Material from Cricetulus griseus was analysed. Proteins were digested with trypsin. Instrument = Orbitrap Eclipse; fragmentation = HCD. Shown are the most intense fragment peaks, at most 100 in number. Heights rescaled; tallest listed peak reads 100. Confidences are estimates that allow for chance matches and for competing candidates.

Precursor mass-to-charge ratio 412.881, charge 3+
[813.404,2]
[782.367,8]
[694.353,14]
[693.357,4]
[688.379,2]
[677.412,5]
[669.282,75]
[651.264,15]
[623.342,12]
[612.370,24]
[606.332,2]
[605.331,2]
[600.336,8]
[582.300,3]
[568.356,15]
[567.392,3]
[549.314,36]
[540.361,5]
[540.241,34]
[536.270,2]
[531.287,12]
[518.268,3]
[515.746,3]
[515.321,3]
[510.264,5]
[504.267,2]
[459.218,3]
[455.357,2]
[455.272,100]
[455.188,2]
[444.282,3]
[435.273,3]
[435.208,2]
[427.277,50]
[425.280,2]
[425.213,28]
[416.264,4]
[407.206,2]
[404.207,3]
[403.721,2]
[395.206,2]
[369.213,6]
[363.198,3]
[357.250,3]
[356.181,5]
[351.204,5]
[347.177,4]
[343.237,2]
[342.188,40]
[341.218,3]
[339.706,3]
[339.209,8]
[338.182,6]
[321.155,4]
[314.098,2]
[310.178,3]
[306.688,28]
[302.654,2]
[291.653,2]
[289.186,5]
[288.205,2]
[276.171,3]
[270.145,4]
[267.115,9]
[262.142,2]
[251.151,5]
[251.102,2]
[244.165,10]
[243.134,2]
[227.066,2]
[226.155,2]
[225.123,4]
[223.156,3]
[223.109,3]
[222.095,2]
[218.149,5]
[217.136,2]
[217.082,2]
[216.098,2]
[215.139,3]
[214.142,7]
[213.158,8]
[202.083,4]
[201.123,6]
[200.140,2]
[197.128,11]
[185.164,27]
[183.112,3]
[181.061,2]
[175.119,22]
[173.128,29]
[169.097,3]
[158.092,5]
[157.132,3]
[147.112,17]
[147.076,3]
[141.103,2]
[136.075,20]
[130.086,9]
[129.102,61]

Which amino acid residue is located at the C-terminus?
Arginine (R)

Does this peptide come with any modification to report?
None.

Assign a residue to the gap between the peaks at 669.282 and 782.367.
Here the gap is 113.085, a match for leucine or isoleucine (L/I) with its residue mass of 113.084.

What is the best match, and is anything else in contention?
RANILEDSYR
How sure: firm

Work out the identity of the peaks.
136.075 Y immonium, 158.092 y1-17, 175.119 y1, 276.171 b5-17(2+), 321.155 y2-17, 338.182 y2, 341.218 internal NIL, 342.188 b3, 407.206 p-17(3+), 425.213 y3, 427.277 a4, 455.272 b4, 540.241 y4, 540.361 a5, 568.356 b5, 669.282 y5, 782.367 y6